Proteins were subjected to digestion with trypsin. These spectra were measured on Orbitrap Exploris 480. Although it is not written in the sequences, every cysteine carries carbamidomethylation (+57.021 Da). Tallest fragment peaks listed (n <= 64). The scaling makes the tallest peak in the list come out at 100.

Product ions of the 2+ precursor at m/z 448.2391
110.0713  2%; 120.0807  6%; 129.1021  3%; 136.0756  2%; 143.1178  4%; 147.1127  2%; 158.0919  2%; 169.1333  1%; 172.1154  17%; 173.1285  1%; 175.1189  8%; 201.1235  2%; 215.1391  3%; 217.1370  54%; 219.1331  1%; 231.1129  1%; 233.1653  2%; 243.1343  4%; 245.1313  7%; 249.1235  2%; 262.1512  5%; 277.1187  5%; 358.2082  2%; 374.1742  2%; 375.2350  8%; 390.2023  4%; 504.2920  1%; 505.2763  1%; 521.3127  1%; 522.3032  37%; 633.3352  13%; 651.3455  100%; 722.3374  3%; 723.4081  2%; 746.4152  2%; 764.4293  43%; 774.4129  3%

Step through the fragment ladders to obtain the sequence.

The precursor is at m/z 448.2391, its charge is 2+, and its neutral mass is 894.464 Da.

From a start of water plus a proton (19.018), the y ions read from the C-terminal end:
y1 175.1189: +156.1011 = R
y2 262.1512: +87.0323 = S
y3 375.2350: +113.0838 = L/I
y4 522.3032: +147.0682 = F
y5 651.3455: +129.0423 = E
y6 764.4293: +113.0838 = L/I
MH+ minus the last y ion: 131.04 = M

b-ion series, N-terminus onward, starting at 1.007 (a proton):
b2 245.1313: +244.1240 = possibly F + P, or L/I + M
b3 374.1742: +129.0429 = E

The peptide that matches is MLEFISR, with a calculated mass of 894.463 Da. The steps do not tell L from I, so the letters chosen there are not shown by the ladders.

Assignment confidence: 0.99
Fragment annotation:
imm F	120.0807
y1-NH3	158.0919
int. IS-CO	173.1285
y1	175.1189
int. IS	201.1235
int. LE-CO	215.1391
a2	217.1370
int. LE	243.1343
b2	245.1313
int. EF-CO	249.1235
y2	262.1512
int. EF	277.1187
y3-NH3	358.2082
b3	374.1742
y3	375.2350
int. LEF	390.2023
y4-H2O	504.2920
y4-NH3	505.2763
y4	522.3032
y5-H2O	633.3352
y5	651.3455
y6-H2O	746.4152
y6	764.4293